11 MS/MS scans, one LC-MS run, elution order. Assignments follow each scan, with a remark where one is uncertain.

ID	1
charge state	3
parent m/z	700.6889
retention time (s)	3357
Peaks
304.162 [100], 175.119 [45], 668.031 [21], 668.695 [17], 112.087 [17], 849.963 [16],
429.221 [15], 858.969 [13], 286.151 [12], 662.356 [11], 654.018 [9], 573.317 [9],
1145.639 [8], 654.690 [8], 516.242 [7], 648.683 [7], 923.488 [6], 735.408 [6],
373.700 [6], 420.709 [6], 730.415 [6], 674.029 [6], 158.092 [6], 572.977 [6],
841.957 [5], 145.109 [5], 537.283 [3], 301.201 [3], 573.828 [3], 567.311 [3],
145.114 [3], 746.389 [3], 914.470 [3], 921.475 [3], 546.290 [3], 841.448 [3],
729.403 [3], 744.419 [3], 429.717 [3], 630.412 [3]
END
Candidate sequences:
1) (itraq4)-DRESRS(ph)PFLK(itraq4)PDER (prob. 85%)
2) (itraq4)-DRES(ph)RSPFLK(itraq4)PDER (prob. 5%)
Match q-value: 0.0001 | Protein's organism: Mus musculus | Observed mass: 2099.045 Da | Residues the ladder does not order: D1-S6, P7-K10
Peak annotations (best match): 175.119 y1+ | 304.162 y2+ | 516.242 y4+ | 1145.639 y8+ | 573.317 y8++ | 841.448 b11++ | 158.092 y1-NH3+ | 286.151 y2-H2O+ | 729.403 y11-H3PO4++ | 429.221 b6-H3PO4++ | 849.963 b12-H3PO4++ | 914.470 b13-H3PO4++ | 668.031 prec-H3PO4+++ | 630.412 int PFLK(itraq4) | 112.087 Imm-R-NH3 | 145.109 tag ion | 841.957 b11++ iso1

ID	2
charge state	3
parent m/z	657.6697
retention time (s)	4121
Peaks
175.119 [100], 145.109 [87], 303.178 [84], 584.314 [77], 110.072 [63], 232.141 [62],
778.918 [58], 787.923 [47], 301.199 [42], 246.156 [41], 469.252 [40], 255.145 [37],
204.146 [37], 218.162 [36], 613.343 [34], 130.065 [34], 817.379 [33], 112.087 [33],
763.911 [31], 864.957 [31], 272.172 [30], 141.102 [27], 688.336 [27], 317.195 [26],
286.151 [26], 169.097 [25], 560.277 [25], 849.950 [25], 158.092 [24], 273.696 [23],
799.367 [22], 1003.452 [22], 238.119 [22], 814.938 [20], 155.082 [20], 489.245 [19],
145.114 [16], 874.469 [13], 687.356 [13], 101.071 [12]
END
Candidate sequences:
1) (itraq4)-TAPAAGPLPGRSS(ph)PAGSPR (prob. 70%)
2) (itraq4)-TAPAAGPLPGRS(ph)SPAGSPR (prob. 15%)
3) something unlisted (prob. 15%)
Protein's organism: Mus musculus | Observed mass: 1969.987 Da
Peak annotations (best match): 175.119 y1+ | 272.172 y2+ | 584.314 y6+ | 246.156 b1+ | 317.195 b2+ | 613.343 b6+ | 158.092 y1-NH3+ | 255.145 y2-NH3+ | 469.252 y5-H2O+ | 778.918 y17-H3PO4++ | 849.950 b18-H3PO4++ | 218.162 a1+ | 112.087 Imm-R-NH3 | 145.109 tag ion

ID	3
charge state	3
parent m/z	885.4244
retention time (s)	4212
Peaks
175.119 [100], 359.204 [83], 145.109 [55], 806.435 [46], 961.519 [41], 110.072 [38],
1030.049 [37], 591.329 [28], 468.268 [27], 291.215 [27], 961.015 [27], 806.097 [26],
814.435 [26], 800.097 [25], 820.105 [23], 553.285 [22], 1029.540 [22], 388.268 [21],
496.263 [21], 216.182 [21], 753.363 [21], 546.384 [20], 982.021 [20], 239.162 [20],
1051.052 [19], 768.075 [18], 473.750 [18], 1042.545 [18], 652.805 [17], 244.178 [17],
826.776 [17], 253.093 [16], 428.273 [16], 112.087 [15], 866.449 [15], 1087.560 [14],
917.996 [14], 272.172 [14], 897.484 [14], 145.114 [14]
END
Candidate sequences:
1) (itraq4)-VDHGAEIITQS(ph)PSRSSVAS(ph)PRR (prob. 50%)
2) (itraq4)-VDHGAEIITQS(ph)PS(ph)RSSVASPRR (prob. 5%)
3) (itraq4)-VDHGAEIIT(ph)QSPSRSSVAS(ph)PRR (prob. 5%)
4) (itraq4)-VDHGAEIITQS(ph)PSRSS(ph)VASPRR (prob. 5%)
5) something unlisted (prob. 35%)
Observed mass: 2653.251 Da
Peak annotations (best match): 175.119 y1+ | 428.273 y3+ | 244.178 b1+ | 359.204 b2+ | 496.263 b3+ | 553.285 b4+ | 753.363 b6+ | 866.449 b7+ | 591.329 y11-H3PO4++ | 961.519 b8-H2O+ | 216.182 a1+ | 468.268 a3+ | 253.093 int DH | 110.072 Imm-H | 112.087 Imm-R-NH3 | 145.109 tag ion

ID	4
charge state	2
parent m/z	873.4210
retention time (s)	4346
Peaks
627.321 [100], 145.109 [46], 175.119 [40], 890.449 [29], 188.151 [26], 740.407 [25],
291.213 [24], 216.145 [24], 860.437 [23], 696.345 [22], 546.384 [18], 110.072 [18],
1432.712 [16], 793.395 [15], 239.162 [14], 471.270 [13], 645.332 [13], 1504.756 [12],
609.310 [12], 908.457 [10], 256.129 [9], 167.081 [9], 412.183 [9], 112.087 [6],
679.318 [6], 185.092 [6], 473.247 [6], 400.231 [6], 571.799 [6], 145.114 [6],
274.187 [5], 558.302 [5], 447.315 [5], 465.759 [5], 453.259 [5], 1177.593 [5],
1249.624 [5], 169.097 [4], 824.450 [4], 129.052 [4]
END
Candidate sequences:
1) (itraq4)-APSASSLPPS(ph)PGPNSR (prob. 95%)
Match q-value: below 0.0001 | Protein's organism: Mus musculus | Observed mass: 1744.827 Da | Residues the ladder does not order: P2-S3, L7-S10, P11-G12, P13-S15
Peak annotations: 175.119 y1+ | 473.247 y4+ | 627.321 y6+ | 216.145 b1+ | 400.231 b3+ | 471.270 b4+ | 558.302 b5+ | 645.332 b6+ | 609.310 y6-H2O+ | 696.345 y7-H3PO4+ | 793.395 y8-H3PO4+ | 890.449 y9-H3PO4+ | 1177.593 y12-H3PO4+ | 1432.712 y15-H3PO4+ | 453.259 b4-H2O+ | 740.407 b7-H2O+ | 188.151 a1+ | 167.081 int PS-H2O | 185.092 int PS | 256.129 int PSA | 112.087 Imm-R-NH3 | 145.109 tag ion

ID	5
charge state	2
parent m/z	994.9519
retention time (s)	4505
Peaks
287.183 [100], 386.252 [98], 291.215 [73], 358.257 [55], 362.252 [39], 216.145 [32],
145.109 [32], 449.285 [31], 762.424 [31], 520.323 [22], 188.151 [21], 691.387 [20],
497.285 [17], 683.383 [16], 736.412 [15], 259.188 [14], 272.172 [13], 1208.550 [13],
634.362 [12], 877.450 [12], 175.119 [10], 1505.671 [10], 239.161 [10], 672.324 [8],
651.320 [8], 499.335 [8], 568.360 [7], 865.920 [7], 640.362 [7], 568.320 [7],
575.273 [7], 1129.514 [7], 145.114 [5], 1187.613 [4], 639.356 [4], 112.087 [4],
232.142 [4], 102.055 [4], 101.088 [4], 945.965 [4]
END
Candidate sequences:
1) (itraq4)-AAVLS(ph)DSEDDAGNASAK(itraq4) (prob. 99%)
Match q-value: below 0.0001 | Protein's organism: Mus musculus | Observed mass: 1987.889 Da | Residues the ladder does not order: S5-D6, S7-D9
Peak annotations: 291.215 y1+ | 362.252 y2+ | 449.285 y3+ | 520.323 y4+ | 634.362 y5+ | 691.387 y6+ | 762.424 y7+ | 877.450 y8+ | 1208.550 y11+ | 216.145 b1+ | 287.183 b2+ | 386.252 b3+ | 499.335 b4+ | 1505.671 y14-H3PO4+ | 568.360 b5-H3PO4+ | 683.383 b6-H3PO4+ | 1129.514 b10-H3PO4+ | 188.151 a1+ | 259.188 a2+ | 358.257 a3+ | 945.965 prec-H3PO4++ | 102.055 Imm-E | 145.109 tag ion

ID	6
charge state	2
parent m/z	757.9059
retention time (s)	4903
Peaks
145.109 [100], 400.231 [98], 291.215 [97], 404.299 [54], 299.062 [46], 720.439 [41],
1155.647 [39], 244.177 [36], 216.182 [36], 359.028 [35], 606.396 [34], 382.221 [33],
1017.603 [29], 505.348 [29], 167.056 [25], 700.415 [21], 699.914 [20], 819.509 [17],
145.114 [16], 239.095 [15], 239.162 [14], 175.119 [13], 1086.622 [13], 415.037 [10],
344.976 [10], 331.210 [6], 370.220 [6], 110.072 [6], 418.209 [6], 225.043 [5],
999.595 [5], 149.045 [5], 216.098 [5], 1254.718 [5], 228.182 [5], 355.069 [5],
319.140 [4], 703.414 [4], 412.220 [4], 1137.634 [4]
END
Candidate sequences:
1) (itraq4)-VSS(ph)PTVNTTLK(itraq4) (prob. 99%)
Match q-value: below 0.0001 | Protein's organism: Mus musculus | Observed mass: 1513.797 Da | Residues the ladder does not order: P4-T5
Peak annotations: 291.215 y1+ | 404.299 y2+ | 505.348 y3+ | 606.396 y4+ | 720.439 y5+ | 819.509 y6+ | 1017.603 y8+ | 244.177 b1+ | 331.210 b2+ | 703.414 y5-NH3+ | 999.595 y8-H2O+ | 1086.622 y9-H3PO4+ | 400.231 b3-H3PO4+ | 216.182 a1+ | 216.098 int NT | 412.220 int PTVN | 145.109 tag ion

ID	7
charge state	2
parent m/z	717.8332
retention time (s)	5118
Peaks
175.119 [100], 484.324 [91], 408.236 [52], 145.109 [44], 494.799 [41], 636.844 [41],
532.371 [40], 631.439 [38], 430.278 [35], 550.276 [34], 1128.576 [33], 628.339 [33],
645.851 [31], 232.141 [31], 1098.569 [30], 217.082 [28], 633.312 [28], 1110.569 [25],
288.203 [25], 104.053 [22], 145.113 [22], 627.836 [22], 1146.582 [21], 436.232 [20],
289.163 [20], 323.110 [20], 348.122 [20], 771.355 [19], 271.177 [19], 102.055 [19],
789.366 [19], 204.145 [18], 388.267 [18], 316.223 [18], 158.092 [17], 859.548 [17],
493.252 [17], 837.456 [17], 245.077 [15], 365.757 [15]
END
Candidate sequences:
1) (itraq4)-SGFGGM(ox)SS(ph)PVIR (prob. 85%)
2) (itraq4)-SGFGGM(ox)S(ph)SPVIR (prob. 15%)
Protein's organism: Mus musculus | Observed mass: 1433.652 Da | Residues the ladder does not order: M6-S8, P9-V10
Peak annotations (best match): 175.119 y1+ | 288.203 y2+ | 484.324 y4+ | 232.141 b1+ | 289.163 b2+ | 436.232 b3+ | 493.252 b4+ | 550.276 b5+ | 158.092 y1-NH3+ | 271.177 y2-NH3+ | 633.312 y5-H2O+ | 204.145 a1+ | 408.236 a3+ | 104.053 Imm-M | 145.109 tag ion

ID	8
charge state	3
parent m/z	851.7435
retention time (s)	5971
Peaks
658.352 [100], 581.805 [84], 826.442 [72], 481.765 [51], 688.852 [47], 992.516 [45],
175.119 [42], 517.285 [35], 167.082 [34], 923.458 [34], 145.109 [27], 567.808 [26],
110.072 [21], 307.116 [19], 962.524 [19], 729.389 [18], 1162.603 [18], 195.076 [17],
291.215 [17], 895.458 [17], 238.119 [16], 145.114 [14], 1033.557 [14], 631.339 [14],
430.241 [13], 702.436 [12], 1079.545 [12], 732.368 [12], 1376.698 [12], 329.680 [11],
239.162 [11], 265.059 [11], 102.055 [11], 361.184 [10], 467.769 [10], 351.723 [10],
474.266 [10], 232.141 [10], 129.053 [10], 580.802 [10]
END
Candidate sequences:
1) (itraq4)-VGEK(itraq4)MEAEVDSPS(ph)PAPSLGER (prob. 99%)
Protein's organism: Mus musculus | Observed mass: 2552.209 Da | Residues the ladder does not order: V1-E3, M5-E6, P12-S13, P16-S17, G19-E20
Peak annotations: 175.119 y1+ | 361.184 y3+ | 474.266 y4+ | 658.352 y6+ | 329.680 y6++ | 729.389 y7+ | 826.442 y8+ | 430.241 b3+ | 702.436 b4+ | 351.723 b4++ | 962.524 b6+ | 481.765 b6++ | 1033.557 b7+ | 517.285 b7++ | 1162.603 b8+ | 581.805 b8++ | 631.339 b9++ | 1376.698 b10+ | 688.852 b10++ | 732.368 b11++ | 895.458 y9-H3PO4+ | 992.516 y10-H3PO4+ | 1079.545 y11-H3PO4+ | 265.059 int PS(ph) | 102.055 Imm-E | 145.109 tag ion

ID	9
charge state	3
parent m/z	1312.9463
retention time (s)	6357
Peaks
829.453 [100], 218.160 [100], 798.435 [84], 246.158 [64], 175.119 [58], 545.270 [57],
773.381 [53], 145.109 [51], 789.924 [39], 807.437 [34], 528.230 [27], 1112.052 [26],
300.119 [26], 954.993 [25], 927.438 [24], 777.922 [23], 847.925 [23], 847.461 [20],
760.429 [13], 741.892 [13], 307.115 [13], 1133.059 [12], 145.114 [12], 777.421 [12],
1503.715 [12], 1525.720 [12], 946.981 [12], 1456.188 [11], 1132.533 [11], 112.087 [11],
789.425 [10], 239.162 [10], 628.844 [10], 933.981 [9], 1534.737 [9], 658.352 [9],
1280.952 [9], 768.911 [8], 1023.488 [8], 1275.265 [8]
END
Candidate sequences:
1) (itraq4)-TPSDLDSTGNSLNEPEEPTDIPERRDS(ph)GVGASLTR (prob. 55%)
2) (itraq4)-TPSDLDSTGNSLNEPEEPTDIPERRDSGVGAS(ph)LTR (prob. 15%)
3) (itraq4)-TPSDLDSTGNSLNEPEEPTDIPERRDSGVGASLT(ph)R (prob. 10%)
4) something unlisted (prob. 20%)
Observed mass: 3935.817 Da
Peak annotations (best match): 175.119 y1+ | 760.429 y8+ | 927.438 y9+ | 246.158 b1+ | 545.270 b4+ | 658.352 b5+ | 773.381 b6+ | 1132.533 b10+ | 829.453 y9-H3PO4+ | 628.844 y12-H3PO4++ | 741.892 y14-H3PO4++ | 798.435 y15-H3PO4++ | 954.993 y18-H3PO4++ | 218.160 a1+ | 300.119 int PSD | 528.230 int PSDLD | 112.087 Imm-R-NH3 | 145.109 tag ion

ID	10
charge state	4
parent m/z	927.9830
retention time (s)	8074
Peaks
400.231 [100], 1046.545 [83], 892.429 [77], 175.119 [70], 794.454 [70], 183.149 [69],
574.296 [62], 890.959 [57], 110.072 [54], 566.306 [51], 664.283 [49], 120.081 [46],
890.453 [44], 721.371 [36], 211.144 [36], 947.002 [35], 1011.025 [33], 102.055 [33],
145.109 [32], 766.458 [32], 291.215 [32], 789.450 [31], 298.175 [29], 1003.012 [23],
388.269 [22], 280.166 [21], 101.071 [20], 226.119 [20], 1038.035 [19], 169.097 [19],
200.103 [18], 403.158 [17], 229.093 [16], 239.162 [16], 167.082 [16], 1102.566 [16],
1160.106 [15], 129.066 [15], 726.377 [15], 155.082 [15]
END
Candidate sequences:
1) (itraq4)-SVS(ph)PSPLPLSSNNIAQISNGQQLMSQPQLHRR (prob. 70%)
2) (itraq4)-S(ph)VSPSPLPLSSNNIAQISNGQQLMSQPQLHRR (prob. 15%)
3) something unlisted (prob. 15%)
Protein's organism: Mus musculus | Observed mass: 3707.903 Da
Peak annotations (best match): 175.119 y1+ | 890.453 y15++ | 947.002 y16++ | 1011.025 y17++ | 1046.545 y18++ | 1160.106 y20++ | 892.429 b7+ | 1102.566 b9+ | 789.450 y6-NH3+ | 1038.035 y18-NH3++ | 400.231 b3-H3PO4+ | 664.283 b5-H2O+ | 794.454 b7-H3PO4+ | 183.149 int PL-CO | 200.103 int AQ | 211.144 int PL | 226.119 int QP | 229.093 int NN | 280.166 int SPL-H2O | 298.175 int SPL | 403.158 int SSNN | 101.071 Imm-Q | 110.072 Imm-H | 145.109 tag ion | 890.959 y15++ iso1

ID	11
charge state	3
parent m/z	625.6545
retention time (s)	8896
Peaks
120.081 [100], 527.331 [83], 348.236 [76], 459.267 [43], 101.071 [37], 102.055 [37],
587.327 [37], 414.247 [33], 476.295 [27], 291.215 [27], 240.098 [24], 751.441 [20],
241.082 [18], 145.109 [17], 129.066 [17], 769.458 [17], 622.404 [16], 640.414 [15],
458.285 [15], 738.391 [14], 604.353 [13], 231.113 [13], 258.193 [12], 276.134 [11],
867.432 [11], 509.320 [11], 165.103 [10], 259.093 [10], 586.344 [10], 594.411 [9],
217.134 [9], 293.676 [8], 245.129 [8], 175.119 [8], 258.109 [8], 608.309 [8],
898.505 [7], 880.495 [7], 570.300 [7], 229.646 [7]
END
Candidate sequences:
1) (itraq4)-ISS(ph)LLEEQFQQGK(itraq4) (prob. 70%)
2) (itraq4)-IS(ph)SLLEEQFQQGK(itraq4) (prob. 25%)
Protein's organism: Mus musculus | Observed mass: 1873.942 Da
Peak annotations (best match): 291.215 y1+ | 348.236 y2+ | 476.295 y3+ | 604.353 y4+ | 258.193 b1+ | 738.391 b5+ | 867.432 b6+ | 458.285 y3-H2O+ | 459.267 y3-NH3+ | 586.344 y4-H2O+ | 587.327 y4-NH3+ | 414.247 b3-H3PO4+ | 527.331 b4-H3PO4+ | 640.414 b5-H3PO4+ | 769.458 b6-H3PO4+ | 898.505 b7-H3PO4+ | 240.098 int EQ-H2O | 241.082 int EE-H2O | 258.109 int EQ | 259.093 int EE | 276.134 int QF | 101.071 Imm-Q | 102.055 Imm-E | 120.081 Imm-F | 145.109 tag ion

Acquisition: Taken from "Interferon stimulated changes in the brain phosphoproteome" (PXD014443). The biological source of the sample is Mus musculus. The study asks how type I interferon (IFN-α) changes protein phosphorylation in the brain. Primary mouse microglia and astrocytes were treated with IFN-α for 0, 5, 15 and 30 min, and cerebella of transgenic GIFN39 mice with brain-targeted IFN-α production were compared with wild-type mice. Conditions were multiplexed with isobaric labels, and peptides were split into phospho-enriched and non-phosphorylated populations with HILIC fractionation. Urea/thiourea lysis, reduction/alkylation, trypsin digestion, 4-plex iTRAQ labelling, phosphopeptide enrichment into single, multi and non-phosphorylated pools, offline HILIC fractionation (10 fractions), DDA on Q Exactive Plus. Experimental condition: material: primary astrocytes; extract: singly phosphorylated peptides; fraction: 2. Digest: trypsin.